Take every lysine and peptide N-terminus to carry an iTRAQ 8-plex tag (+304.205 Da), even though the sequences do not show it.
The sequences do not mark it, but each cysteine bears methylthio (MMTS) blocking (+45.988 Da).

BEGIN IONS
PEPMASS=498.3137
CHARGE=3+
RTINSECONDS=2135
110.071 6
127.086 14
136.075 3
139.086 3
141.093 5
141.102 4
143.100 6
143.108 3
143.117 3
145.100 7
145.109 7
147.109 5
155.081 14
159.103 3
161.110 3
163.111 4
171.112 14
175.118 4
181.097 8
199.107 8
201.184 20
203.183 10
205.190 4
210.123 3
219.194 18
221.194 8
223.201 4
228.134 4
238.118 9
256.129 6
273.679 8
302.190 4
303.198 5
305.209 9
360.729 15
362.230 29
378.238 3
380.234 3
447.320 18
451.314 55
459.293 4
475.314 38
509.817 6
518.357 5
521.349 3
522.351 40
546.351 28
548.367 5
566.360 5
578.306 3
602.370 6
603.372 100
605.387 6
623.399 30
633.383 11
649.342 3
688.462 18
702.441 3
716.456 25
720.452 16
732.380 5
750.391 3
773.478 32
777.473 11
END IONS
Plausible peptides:
1) GLAGLGPTAK 99%
Chemical formula: C53[13C]14H117N17[15N]2O18; Monoisotopic mass: 1491.9234 Da; Error: -2.8 ppm; Matched intensity: 74%; Observed mass: 1491.919 Da; Order not fixed by the main ion series: none
Assigned peaks: y1 451.31, y2 522.35, y3 623.40, y4 720.45, y4(2+) 360.73, y5 777.47, b1 362.23, b2 475.31, b3 546.35, b4 603.37, b5 716.46, b6 773.48, y3-H2O 605.39, y3-H2O(2+) 303.20, y4-H2O 702.44, y5-H2O(2+) 380.23, a2 447.32, a3 518.36, a5 688.46, int GP-CO 127.09, int GL-CO 143.12, int GP 155.08, int GL 171.11, int PT-H2O 181.10, int PT 199.11, int GLG 228.13, int GPT-H2O 238.12, int GPT 256.13, cleaved tag 305.21

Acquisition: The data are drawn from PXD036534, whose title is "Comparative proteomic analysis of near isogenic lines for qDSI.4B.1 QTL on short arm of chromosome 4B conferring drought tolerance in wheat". In terms of species, the sample is from Triticum aestivum. Flag leaf protein extracted in SDS buffer, chloroform/methanol precipitated, trypsin digested, reduced/alkylated (TCEP/MMTS), iTRAQ 8-plex labelled and pooled; high-pH C18 fractionation into 12 fractions; nanoLC C18 on Q Exactive HF, data-dependent MS/MS. Cleaved with trypsin. Acquisition instrument: Q Exactive HF.